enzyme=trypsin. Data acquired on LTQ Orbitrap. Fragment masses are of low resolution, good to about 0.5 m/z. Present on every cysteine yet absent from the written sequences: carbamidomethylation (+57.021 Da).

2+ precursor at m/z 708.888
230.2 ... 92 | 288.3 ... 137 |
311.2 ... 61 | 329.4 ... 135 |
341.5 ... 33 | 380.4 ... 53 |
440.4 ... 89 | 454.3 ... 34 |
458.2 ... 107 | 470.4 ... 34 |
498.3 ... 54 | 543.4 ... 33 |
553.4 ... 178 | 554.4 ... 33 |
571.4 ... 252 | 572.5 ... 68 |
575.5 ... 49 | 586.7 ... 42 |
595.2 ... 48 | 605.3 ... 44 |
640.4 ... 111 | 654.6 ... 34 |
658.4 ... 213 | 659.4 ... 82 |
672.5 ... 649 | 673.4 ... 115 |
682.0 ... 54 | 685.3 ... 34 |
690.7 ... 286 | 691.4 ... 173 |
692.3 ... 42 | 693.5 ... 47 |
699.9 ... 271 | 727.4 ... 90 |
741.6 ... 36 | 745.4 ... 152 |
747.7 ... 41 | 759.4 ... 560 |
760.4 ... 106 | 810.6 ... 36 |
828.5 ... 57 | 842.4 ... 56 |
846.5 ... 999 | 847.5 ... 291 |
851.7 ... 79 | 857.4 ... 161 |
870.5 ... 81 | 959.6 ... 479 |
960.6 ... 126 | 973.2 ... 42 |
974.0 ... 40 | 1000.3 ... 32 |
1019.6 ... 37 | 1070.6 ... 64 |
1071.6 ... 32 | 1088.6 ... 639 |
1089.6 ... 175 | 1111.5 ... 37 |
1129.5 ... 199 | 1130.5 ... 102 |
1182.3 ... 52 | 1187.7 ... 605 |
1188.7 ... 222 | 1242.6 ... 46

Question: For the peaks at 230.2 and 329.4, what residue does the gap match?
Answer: Between the peaks lies a gap of 99.2, matching valine (V), for which the residue mass is 99.1.

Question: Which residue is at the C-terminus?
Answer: Arginine, R.

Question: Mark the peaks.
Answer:
b_2+: 230.2
y_2+: 288.3
b_3-H2O+: 311.2
b_3+: 329.4
y_7++: 380.4
b_4+: 458.2
a_5+: 543.4
b_5-H2O+: 553.4
b_5+: 571.4
b_5+ isotope: 572.5
b_6-H2O+: 640.4
b_6+: 658.4
b_6+ isotope: 659.4
y_6+: 672.5
y_6+ isotope: 673.4
precursor-H2O++: 699.9
b_7-H2O+: 727.4
b_7+: 745.4
y_7+: 759.4
y_7+ isotope: 760.4
y_8-H2O+: 828.5
b_8+: 842.4
y_8+: 846.5
y_8+ isotope: 847.5
y_9+: 959.6
y_9+ isotope: 960.6
y_10-H2O+: 1070.6
y_10+: 1088.6
y_10+ isotope: 1089.6
b_11+: 1129.5
b_11+ isotope: 1130.5
y_11+: 1187.7
y_11+ isotope: 1188.7
b_12+: 1242.6

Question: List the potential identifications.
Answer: TKVELSSPSAELR
Certainty: almost certain, 99%